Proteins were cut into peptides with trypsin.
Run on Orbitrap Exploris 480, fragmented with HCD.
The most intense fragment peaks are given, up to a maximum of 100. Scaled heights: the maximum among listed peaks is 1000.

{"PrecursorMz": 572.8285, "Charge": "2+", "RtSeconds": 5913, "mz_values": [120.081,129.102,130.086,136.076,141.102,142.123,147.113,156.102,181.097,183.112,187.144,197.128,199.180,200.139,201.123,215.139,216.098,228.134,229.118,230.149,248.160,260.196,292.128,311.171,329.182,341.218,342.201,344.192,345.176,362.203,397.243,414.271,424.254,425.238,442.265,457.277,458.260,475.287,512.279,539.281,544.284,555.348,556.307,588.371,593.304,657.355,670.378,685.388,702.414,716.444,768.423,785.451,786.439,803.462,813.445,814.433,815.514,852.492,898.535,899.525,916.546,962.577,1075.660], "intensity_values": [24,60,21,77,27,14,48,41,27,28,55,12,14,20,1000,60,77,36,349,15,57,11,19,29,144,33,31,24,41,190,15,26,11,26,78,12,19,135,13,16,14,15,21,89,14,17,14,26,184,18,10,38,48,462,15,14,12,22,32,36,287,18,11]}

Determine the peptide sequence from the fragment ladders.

In neutral form, the 2+ precursor at m/z 572.8285 has a mass of 1143.642 Da.

In the y series, reading runs from the C-terminus and begins at water plus a proton (19.018):
y1 147.113: +128.095 = K
y2 248.160: +101.047 = T
y3 362.203: +114.043 = N
y4 475.287: +113.084 = L/I
y5 588.371: +113.084 = L/I
y6 702.414: +114.043 = N
y7 803.462: +101.048 = T
y8 916.546: +113.084 = L/I
Gap between the last y ion and the whole peptide (MH+): 228.10 = tentatively D + L/I, or E + V, or M + P, or N + N, order unknown

The b series goes from the N-terminus, and its starting value is a proton (1.007):
b2 229.118: +228.111 = tentatively D + L/I, or E + V, or M + P, order unknown
b3 342.201: +113.083 = L/I
b? 670.378: +328.177 = a gap, not read here

Sequence with mass gaps: [228.111]LTNLLNTK. Leu and Ile weigh the same, so both are written L.

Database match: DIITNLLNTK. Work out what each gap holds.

The gap of 228.111 is DI, calculated 228.111.
Calculated mass 1143.650 Da; observed 1143.642 Da.

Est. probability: 0.90
Annotated peaks: y1-H2O 129.102, y1-NH3 130.086, y1 147.113, int(IT-CO) 187.144, int(IT-H2O) 197.128, int(NL-CO) 200.139, a2 201.123, int(IT) 215.139, int(TN) 216.098, int(NL) 228.134, b2 229.118, y2-H2O 230.149, y2 248.160, int(ITN-H2O) 311.171, int(ITN) 329.182, int(NLL) 341.218, b3 342.201, y3-H2O 344.192, y3-NH3 345.176, y3 362.203, b4-H2O 425.238, int(IITN) 442.265, y4-H2O 457.277, y4-NH3 458.260, y4 475.287, b5-H2O 539.281, y5 588.371, b6 670.378, y6-NH3 685.388, y6 702.414, y7-H2O 785.451, y7-NH3 786.439, y7 803.462, y8-H2O 898.535, y8-NH3 899.525, y8 916.546